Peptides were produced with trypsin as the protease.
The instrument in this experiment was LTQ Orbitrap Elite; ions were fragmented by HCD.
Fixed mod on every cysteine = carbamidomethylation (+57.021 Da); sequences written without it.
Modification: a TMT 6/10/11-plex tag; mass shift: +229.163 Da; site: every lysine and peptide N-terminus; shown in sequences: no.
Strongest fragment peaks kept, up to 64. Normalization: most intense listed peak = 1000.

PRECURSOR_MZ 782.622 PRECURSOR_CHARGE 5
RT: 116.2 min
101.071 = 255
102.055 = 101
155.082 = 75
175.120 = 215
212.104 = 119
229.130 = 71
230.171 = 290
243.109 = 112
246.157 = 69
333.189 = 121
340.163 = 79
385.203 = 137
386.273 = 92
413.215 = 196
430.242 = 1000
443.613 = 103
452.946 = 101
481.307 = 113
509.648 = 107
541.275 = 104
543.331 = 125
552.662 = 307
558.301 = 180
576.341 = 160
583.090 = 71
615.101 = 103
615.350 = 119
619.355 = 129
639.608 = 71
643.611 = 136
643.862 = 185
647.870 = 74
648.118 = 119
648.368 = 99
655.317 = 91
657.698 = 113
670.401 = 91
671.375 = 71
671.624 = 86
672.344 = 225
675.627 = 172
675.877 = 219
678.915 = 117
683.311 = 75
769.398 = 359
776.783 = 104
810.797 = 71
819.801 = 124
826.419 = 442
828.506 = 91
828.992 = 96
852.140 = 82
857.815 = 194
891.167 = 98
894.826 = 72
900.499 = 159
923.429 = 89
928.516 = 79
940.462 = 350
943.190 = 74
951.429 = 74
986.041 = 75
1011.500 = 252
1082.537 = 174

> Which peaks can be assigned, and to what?
Q immonium 101.07
E immonium 102.06
internal GP 155.08
y1 175.12
internal PN 212.10
y2-17 229.13
cleaved tag 230.17
internal NQ 243.11
y2 246.16
y3 333.19
internal PNQ 340.16
y7(2+) 385.20
b1 386.27
y4-17 413.22
y4 430.24
b11(3+) 452.95
b13(3+) 509.65
y5-17 541.28
b14(3+) 552.66
y5 558.30
b15(3+) 576.34
b16(3+) 619.36
y6-17 655.32
b17(3+) 657.70
b11-17(2+) 670.40
y6 672.34
b11(2+) 678.92
y7 769.40
b18(3+) 776.78
b19(3+) 819.80
y8 826.42
b20(3+) 857.82
b21(3+) 900.50
y9-17 923.43
y9 940.46
b22(3+) 943.19
b17(2+) 986.04
y10 1011.50
y11 1082.54

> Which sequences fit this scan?
- RGPARPRPAPAIGEAEDKENQQAANGPNQPSAR | 0.99